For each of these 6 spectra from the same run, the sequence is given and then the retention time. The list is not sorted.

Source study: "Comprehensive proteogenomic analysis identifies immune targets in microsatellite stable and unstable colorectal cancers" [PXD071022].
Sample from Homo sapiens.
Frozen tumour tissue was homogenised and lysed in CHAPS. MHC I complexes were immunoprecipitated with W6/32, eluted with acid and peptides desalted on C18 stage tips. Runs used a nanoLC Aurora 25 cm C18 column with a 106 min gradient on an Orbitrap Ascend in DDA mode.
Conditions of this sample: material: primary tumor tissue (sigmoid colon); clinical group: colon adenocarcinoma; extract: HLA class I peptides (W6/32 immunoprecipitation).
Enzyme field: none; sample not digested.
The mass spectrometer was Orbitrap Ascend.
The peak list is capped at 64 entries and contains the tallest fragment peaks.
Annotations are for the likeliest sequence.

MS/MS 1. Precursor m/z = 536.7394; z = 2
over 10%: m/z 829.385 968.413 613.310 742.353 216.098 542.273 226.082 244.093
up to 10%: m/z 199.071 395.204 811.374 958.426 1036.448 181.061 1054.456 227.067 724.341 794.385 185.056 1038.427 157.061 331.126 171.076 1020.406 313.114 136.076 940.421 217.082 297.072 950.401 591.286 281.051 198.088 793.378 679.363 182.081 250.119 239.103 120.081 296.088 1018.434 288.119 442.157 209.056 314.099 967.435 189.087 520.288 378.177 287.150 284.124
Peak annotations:
- 829.385: y(7)
- 613.310: y(5)
- 742.353: y(6)
- 216.098: a(2)
- 542.273: y(4)
- 226.082: b(2)-H2O
- 244.093: b(2)
- 199.071: int. ES-H2O
- 395.204: y(3)
- 811.374: y(7)-H2O
- 958.426: y(8)
- 227.067: b(2)-NH3
- 724.341: y(6)-H2O
- 331.126: b(3)
- 313.114: b(3)-H2O
- 136.076: imm(Y)
- 940.421: y(8)-H2O
- 217.082: int. ES
- 182.081: y(1)
- 239.103: y(2)
- 120.081: imm(F)
- 288.119: int. SEA
- 442.157: b(4)-H2O
- 314.099: b(3)-NH3
- 189.087: int. ES-CO
- 378.177: y(3)-NH3
Proposed peptides: {"NESEAFRGY": "near certain"}
RT (min): 47.1

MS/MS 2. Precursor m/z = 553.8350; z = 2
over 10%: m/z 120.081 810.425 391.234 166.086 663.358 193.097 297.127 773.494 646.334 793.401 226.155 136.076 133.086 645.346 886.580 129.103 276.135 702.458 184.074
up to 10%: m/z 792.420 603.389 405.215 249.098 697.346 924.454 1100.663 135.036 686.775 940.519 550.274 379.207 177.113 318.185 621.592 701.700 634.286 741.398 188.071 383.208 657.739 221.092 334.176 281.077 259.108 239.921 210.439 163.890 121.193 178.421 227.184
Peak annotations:
- 120.081: imm(F)
- 391.234: y(3)
- 166.086: y(1)
- 193.097: a(2)
- 773.494: y(7)
- 226.155: int. PK
- 136.076: imm(Y)
- 886.580: y(8)
- 702.458: y(6)
- 603.389: y(5)
- 405.215: b(4)
- 221.092: b(2)
- 334.176: b(3)
Proposed peptides: {"GYIAVVLPKF": "near certain"}
RT (min): 109.1

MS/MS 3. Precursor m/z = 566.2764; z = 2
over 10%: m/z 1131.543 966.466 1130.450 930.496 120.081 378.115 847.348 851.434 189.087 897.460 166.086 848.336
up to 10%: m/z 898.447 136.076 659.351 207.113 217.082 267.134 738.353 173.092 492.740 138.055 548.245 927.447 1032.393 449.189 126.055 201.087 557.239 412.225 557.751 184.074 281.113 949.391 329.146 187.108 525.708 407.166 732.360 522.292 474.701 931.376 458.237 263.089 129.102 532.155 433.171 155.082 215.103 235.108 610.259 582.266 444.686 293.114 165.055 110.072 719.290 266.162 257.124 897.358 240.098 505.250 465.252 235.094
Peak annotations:
- 1131.543: precursor
- 966.466: b(8)
- 120.081: imm(F)
- 851.434: b(7)
- 189.087: a(2)
- 897.460: y(7)-H2O
- 166.086: y(1)
- 898.447: y(7)-NH3
- 659.351: y(5)
- 217.082: b(2)
- 738.353: b(6)
- 281.113: y(2)
- 522.292: y(4)
- 458.237: y(7) 2+
- 610.259: b(5)
- 582.266: a(5)
- 110.072: imm(H)
Proposed peptides: {"SEQQHKLDF": "near certain"}
RT (min): 41.2

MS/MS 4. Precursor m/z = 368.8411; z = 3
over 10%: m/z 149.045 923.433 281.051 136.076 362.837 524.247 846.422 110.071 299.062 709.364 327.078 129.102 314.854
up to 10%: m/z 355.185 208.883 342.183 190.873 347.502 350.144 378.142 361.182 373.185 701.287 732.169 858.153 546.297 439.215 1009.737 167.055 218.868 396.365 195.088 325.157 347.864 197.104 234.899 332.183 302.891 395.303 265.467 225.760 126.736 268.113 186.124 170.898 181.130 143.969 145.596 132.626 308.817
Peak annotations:
- 923.433: b(8)
- 136.076: imm(Y)
- 362.837: precursor-H2O 3+
- 524.247: y(4)
- 846.422: y(7)
- 110.071: imm(H)
- 709.364: y(6)
- 355.185: y(6) 2+
- 378.142: b(3)-H2O
Proposed peptides: {"EEHGKGREY": "near certain"}
RT (min): 9.3

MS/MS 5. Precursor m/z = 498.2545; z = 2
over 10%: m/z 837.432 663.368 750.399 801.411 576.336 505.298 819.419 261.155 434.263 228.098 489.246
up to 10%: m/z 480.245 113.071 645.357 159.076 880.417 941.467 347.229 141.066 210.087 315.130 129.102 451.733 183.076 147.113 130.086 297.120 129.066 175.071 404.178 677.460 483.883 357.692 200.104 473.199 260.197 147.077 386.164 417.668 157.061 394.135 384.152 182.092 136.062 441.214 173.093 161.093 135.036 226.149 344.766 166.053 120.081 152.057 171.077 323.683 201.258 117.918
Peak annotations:
- 837.432: y(9)
- 663.368: y(7)
- 750.399: y(8)
- 576.336: y(6)
- 505.298: y(5)
- 819.419: y(9)-H2O
- 434.263: y(4)
- 228.098: b(3)-H2O
- 489.246: precursor-H2O 2+
- 645.357: y(7)-H2O
- 159.076: b(2)
- 347.229: y(3)
- 141.066: b(2)-H2O
- 315.130: b(4)-H2O
- 129.102: y(1)-H2O
- 147.113: y(1)
- 130.086: y(1)-NH3
- 175.071: int. SS
- 473.199: b(6)-H2O
- 260.197: y(2)
- 147.077: int. SS-CO
- 157.061: int. SS-H2O
Proposed peptides: {"GTSSSAASSLK": "near certain"}
RT (min): 16.9

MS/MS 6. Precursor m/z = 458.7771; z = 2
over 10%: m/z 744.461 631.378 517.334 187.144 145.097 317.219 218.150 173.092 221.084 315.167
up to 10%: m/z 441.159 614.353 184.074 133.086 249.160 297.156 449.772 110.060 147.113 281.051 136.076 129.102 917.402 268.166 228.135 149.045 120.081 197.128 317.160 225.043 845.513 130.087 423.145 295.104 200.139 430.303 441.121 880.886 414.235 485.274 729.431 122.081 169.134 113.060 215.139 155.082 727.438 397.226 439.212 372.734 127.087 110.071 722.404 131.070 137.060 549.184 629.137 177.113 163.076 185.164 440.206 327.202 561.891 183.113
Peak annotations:
- 744.461: y(7)
- 631.378: y(6)
- 517.334: y(5)
- 187.144: int. TL-CO
- 145.097: a(2)
- 317.219: y(3)
- 218.150: y(2)
- 173.092: b(2)
- 315.167: int. LNS
- 614.353: y(6)-NH3
- 297.156: int. LNS-H2O
- 449.772: precursor-H2O 2+
- 147.113: y(1)
- 129.102: y(1)-H2O
- 268.166: b(3)-H2O
- 228.135: int. LN
- 197.128: int. TL-H2O
- 845.513: y(8)
- 130.087: y(1)-NH3
- 200.139: y(2)-H2O
- 430.303: y(4)
- 414.235: int. NSIV
- 215.139: int. TL
- 155.082: b(2)-H2O
- 727.438: y(7)-NH3
- 372.734: y(7) 2+
Proposed peptides: {"ATLNSIVAK": "near certain"}
RT (min): 46.5